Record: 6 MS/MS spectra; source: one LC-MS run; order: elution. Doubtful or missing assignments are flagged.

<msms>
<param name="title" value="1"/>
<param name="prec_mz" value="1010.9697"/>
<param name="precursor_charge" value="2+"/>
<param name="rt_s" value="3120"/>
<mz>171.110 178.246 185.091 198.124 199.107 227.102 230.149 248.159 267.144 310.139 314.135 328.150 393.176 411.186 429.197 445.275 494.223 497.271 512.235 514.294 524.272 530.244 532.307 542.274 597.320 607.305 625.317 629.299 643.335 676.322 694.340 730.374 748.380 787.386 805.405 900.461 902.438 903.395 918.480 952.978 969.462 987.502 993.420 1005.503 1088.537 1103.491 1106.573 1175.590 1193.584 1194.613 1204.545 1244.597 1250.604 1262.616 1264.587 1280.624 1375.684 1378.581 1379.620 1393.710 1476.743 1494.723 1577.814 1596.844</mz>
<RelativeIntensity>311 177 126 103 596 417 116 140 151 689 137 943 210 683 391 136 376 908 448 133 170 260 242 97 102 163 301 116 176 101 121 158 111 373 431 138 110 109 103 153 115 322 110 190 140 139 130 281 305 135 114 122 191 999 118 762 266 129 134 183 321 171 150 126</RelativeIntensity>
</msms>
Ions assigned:
mz,ion
248.159,y2
903.395,y8
1103.491,y10
1204.545,y11
199.107,b2
328.150,b3
429.197,b4
530.244,b5
643.335,b6
730.374,b7
1175.590,b12
1262.616,b13
230.149,y2-18
445.275,y4-98
532.307,y5-98
748.380,y7-98
805.405,y8-98
918.480,y9-98
1005.503,y10-98
1106.573,y11-98
1193.584,y12-98
1280.624,y13-98
1393.710,y14-98
310.139,b3-18
411.186,b4-18
512.235,b5-18
625.317,b6-18
1244.597,b13-18
171.110,a2
227.102,int. PE
Sequence: TPETTLSSTSLGSESS(+79.97)KTK, about even, 60%; else TPETTLSSTSLGSES(+79.97)SKTK, less likely, 20%; else TPETTLSSTSLGSESSKT(+79.97)K, less likely, 10%
Too few site-determining ions to place the modification firmly.
Precursor neutral mass: 2019.925 Da

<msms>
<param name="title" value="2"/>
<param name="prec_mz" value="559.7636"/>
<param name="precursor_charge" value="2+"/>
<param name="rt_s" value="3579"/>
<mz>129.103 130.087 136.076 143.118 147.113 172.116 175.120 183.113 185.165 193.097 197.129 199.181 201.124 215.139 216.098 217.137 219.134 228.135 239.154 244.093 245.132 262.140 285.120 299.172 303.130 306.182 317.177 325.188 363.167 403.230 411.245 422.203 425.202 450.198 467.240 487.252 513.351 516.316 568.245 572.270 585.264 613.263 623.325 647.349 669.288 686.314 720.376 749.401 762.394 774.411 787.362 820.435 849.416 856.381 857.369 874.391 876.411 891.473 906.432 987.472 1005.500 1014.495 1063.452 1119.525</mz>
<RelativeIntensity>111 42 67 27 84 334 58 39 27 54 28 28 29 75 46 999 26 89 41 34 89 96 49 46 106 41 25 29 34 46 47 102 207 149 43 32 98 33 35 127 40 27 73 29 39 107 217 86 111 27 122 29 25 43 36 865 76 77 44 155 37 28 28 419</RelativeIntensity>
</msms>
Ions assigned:
mz,ion
147.113,y1
262.140,y2
425.202,y3
572.270,y4
686.314,y5
787.362,y6
874.391,y7
987.472,y8
245.132,b2
129.103,y1-18
130.087,y1-17
669.288,y5-17
856.381,y7-18
857.369,y7-17
217.137,a2
183.113,int. IS-18
201.124,int. IS
216.098,int. TN
285.120,int. STN-18
303.130,int. STN
363.167,int. TNF
450.198,int. STNF
136.076,Y immonium
Sequence: MISTNFYDK, almost certain, 99%
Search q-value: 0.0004
Precursor neutral mass: 1117.513 Da
Termini: one end was not made by the enzyme

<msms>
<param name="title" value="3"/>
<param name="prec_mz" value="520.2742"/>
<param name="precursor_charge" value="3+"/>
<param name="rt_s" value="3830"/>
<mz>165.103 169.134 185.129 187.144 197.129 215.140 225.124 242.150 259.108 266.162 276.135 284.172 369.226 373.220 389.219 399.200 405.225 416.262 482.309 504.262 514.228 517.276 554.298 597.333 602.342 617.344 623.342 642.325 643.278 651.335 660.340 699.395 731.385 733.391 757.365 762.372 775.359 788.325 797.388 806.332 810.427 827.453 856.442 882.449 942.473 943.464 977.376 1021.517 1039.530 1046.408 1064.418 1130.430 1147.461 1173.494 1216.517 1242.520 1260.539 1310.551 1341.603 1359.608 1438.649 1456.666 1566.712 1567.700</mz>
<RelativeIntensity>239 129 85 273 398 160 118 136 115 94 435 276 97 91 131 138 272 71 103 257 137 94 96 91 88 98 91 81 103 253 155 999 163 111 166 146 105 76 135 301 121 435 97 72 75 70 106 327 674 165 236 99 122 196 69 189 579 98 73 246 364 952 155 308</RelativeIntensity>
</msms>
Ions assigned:
mz,ion
373.220,y3
504.262,y4
617.344,y5
731.385,y6
660.340,b5
942.473,b8
882.449,y8-17
642.325,b5-18
Sequence: K(+57.02)LMETPANLMTPR, less likely, 20%; else KLM(+57.02)ETPANLMTPR, less likely, 10%; else KLME(+57.02)TPANLMTPR, less likely, 5%; else another sequence or form, more likely than not, 65%
Too few site-determining ions to place the modification firmly.
Precursor neutral mass: 1557.801 Da

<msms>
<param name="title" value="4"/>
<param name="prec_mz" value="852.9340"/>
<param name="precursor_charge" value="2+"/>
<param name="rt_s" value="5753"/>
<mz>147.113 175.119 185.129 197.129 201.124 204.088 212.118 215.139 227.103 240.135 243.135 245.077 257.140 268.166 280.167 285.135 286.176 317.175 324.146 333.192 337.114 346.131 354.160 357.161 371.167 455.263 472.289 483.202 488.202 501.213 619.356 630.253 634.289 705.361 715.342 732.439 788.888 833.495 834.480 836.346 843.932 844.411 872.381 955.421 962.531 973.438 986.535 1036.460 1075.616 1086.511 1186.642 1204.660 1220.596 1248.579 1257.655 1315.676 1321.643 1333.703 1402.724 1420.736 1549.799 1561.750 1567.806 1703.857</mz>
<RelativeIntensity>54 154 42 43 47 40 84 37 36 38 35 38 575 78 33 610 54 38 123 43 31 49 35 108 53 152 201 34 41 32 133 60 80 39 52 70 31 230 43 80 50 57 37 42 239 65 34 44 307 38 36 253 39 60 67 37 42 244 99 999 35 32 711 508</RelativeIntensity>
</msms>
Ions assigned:
mz,ion
175.119,y1
472.289,y4
619.356,y5
732.439,y6
833.495,y7
962.531,y8
1075.616,y9
1204.660,y10
1333.703,y11
1420.736,y12
1567.806,y13
285.135,b2
501.213,b4
630.253,b5
872.381,b7
1086.511,b9
455.263,y4-17
1186.642,y10-18
1402.724,y12-18
1549.799,y13-18
354.160,b3-18
483.202,b4-18
955.421,b8-18
257.140,a2
843.932,prec-18^2+
197.129,int. TL-18
201.124,int. SI
215.139,int. TL
243.135,int. EL
Sequence: HFSEELETLFPSIR, more likely than not, 75%; else another sequence or form, less likely, 25%
Precursor neutral mass: 1703.853 Da

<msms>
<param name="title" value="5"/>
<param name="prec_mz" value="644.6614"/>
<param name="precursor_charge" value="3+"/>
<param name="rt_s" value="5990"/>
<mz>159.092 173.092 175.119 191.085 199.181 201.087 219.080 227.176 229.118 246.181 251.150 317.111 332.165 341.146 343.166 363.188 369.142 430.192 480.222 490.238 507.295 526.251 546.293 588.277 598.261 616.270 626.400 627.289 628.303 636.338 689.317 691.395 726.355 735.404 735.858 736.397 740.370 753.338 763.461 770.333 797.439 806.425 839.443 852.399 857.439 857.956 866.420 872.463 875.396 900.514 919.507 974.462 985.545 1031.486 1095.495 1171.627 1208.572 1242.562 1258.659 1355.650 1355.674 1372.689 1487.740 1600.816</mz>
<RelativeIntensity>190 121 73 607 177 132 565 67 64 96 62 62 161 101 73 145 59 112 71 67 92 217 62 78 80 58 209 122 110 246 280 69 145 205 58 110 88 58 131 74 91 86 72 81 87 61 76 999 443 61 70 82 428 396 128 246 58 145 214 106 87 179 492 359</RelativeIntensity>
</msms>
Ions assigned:
mz,ion
246.181,y2
507.295,y4
636.338,y5
735.404,y6
872.463,y7
985.545,y8
1171.627,y9
1258.659,y10
1372.689,y11
1487.740,y12
1600.816,y13
219.080,b2
332.165,b3
1355.674,y11-17
735.858,y12-17^2+
191.085,a2
199.181,int. LL-28
227.176,int. LL
229.118,int. LN(+0.98)
251.150,int. IH
317.111,int. N(+0.98)NS
430.192,int. LN(+0.98)NS
480.222,int. HVEN
159.092,W immonium
Sequence: SMLLN(+0.98)NSWIHVENFVK, more likely than not, 70%; else SMLLNN(+0.98)SWIHVENFVK, less likely, 25%
Too few site-determining ions to place the modification firmly.
Source protein: Malonyl-CoA decarboxylase C-terminal domain-containing protein (g.17887, A0A1B6GPL9)
Precursor neutral mass: 1930.962 Da

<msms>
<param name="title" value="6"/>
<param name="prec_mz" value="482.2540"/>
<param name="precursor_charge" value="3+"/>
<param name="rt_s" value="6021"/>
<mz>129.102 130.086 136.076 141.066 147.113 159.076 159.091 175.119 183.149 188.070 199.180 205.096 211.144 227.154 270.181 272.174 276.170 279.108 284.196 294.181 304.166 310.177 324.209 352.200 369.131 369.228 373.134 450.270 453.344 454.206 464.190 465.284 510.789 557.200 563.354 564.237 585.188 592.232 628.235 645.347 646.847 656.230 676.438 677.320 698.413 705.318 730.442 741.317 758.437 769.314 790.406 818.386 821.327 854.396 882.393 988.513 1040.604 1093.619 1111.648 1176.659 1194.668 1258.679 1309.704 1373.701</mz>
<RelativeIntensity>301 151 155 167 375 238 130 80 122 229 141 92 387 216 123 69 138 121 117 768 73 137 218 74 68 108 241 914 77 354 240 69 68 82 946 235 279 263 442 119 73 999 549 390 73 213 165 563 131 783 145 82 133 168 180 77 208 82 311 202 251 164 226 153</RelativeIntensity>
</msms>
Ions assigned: none made
Sequence: not identified
Precursor neutral mass: 1443.740 Da

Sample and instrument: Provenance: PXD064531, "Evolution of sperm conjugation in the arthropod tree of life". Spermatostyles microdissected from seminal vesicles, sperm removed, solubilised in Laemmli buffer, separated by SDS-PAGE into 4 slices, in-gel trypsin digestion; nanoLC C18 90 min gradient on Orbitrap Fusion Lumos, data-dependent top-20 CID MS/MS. Conditions of this sample: organism: Cuerna striata; material: spermatostyles (pooled from several males); extract: SDS-PAGE gel slice, in-gel tryptic digest; fraction: gel slice 3. The proteins had been digested by trypsin. MS instrument: Orbitrap Fusion Lumos.